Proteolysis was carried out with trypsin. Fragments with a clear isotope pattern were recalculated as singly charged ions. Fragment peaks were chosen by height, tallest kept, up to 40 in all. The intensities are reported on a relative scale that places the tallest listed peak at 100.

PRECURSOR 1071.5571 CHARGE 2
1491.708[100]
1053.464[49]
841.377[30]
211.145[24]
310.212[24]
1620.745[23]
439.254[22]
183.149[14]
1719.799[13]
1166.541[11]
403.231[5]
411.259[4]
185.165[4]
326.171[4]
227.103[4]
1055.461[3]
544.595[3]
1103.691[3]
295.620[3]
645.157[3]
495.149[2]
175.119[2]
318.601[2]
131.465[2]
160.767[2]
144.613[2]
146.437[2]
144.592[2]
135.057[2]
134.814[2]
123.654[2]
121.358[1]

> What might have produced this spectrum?
IVPIVEPEVLPDGEHDLDR
Estimated probability: 0.95

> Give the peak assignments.
y1 = 175.119, y3 = 403.231, y7 = 841.377, y9 = 1053.464, y10 = 1166.541, y13 = 1491.708, y14 = 1620.745, y15 = 1719.799, b3 = 310.212, a2 = 185.165, PI-CO internal = 183.149, PI internal = 211.145, EP internal = 227.103, VEP internal = 326.171, PIVE internal = 439.254